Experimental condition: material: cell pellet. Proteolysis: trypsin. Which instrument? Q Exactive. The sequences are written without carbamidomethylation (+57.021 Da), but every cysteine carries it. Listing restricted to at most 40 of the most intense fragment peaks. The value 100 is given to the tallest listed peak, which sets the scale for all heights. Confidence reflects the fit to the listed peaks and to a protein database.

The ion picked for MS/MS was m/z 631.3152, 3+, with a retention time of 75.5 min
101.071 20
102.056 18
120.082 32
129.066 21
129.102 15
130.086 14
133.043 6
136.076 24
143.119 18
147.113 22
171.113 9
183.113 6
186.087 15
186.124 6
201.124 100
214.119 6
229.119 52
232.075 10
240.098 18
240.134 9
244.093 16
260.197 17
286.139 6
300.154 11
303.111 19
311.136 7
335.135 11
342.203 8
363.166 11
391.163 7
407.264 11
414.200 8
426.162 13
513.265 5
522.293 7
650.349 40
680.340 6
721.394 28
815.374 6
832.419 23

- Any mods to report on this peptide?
  No, nothing to report.

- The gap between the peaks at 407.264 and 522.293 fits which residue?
  The interval measures 115.029 and matches aspartate (D), residue mass 115.027.

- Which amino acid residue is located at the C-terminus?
  Lysine (K)

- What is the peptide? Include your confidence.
  DIANVCAAVEQAGADFIK (99%)

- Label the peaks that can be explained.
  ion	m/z
imm Q	101.071
imm E	102.056
imm F	120.082
internal-AG	129.066
y1-H2O	129.102
y1-NH3	130.086
imm C(cam)	133.043
internal-AV-CO	143.119
y1	147.113
internal-AV	171.113
internal-AN	186.087
internal-NV-CO	186.124
a2	201.124
internal-NV	214.119
b2	229.119
internal-CA	232.075
internal-GAD	244.093
y2	260.197
b3	300.154
internal-CAA	303.111
internal-GADF	391.163
y3	407.264
b4	414.200
b5	513.265
y4	522.293
y6	650.349
y7	721.394
b8	815.374
y16^2	832.419

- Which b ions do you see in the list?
  b2, b3, b4, b5 and b8.

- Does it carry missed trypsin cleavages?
  There are none.